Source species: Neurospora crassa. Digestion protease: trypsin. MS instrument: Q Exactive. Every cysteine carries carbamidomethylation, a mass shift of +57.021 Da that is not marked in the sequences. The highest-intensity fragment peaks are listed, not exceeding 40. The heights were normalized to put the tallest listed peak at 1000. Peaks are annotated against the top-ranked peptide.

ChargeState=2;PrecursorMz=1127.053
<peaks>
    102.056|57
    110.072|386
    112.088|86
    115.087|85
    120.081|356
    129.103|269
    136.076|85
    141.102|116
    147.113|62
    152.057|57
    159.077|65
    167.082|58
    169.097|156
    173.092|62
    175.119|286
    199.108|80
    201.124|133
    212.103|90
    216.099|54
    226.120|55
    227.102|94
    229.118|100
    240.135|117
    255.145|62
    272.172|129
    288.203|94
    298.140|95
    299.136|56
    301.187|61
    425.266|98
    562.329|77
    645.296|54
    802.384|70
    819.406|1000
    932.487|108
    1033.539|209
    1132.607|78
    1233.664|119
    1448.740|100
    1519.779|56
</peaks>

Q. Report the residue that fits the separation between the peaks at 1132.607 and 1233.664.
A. The interval measures 101.057 and matches threonine (T), residue mass 101.048.

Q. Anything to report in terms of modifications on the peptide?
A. Negative.

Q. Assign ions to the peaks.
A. 175.119 -> y1, 288.203 -> y2, 425.266 -> y3, 819.406 -> y6, 932.487 -> y7, 1033.539 -> y8, 1132.607 -> y9, 1233.664 -> y10, 1448.740 -> y12, 1519.779 -> y13, 173.092 -> b2, 802.384 -> y6-17, 159.077 -> int. TG, 201.124 -> int. TV, 216.099 -> int. SQ, 645.296 -> int. PCHHI, 110.072 -> imm. H, 112.088 -> imm. R-17

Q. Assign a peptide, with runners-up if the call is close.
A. ATTGTGTGSASQTVTIPCHHIR
Estimated probability: 99%

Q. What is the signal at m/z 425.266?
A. That peak, m/z 425.266, is y3: the last 3 residues (HIR), charge 1+.